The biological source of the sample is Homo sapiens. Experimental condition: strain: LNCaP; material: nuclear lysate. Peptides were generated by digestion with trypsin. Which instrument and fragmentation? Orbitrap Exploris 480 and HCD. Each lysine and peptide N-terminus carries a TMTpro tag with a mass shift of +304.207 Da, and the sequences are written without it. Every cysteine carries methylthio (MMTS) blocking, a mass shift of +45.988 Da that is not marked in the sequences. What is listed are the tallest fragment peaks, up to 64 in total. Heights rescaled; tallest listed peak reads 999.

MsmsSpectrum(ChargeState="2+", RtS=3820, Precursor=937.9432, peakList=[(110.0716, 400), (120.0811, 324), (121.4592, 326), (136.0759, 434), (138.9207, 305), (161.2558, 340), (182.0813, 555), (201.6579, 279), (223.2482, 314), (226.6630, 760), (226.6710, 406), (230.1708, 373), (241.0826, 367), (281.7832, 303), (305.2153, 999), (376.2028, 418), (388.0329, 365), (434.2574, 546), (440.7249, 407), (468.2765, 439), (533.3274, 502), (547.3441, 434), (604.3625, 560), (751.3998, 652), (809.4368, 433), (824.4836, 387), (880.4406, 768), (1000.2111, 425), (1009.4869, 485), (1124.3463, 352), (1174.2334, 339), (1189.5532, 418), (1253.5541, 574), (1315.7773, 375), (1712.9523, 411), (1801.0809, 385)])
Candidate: ELGM[Oxidation]EEEDVIEVY
Match confidence: 0.99
Precursor mass error: -5.8 ppm
Matched intensity: 40%
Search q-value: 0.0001
Neutral mass: 1873.872 Da
Peak labels: tag ion at 305.22, b5 at 880.44, b4 at 751.40, b8 at 1253.55, b3 at 604.36, y1 at 182.08, b1 at 434.26, b6 at 1009.49, b2 at 547.34, immonium Y at 136.08, b8-CH4SO at 1189.55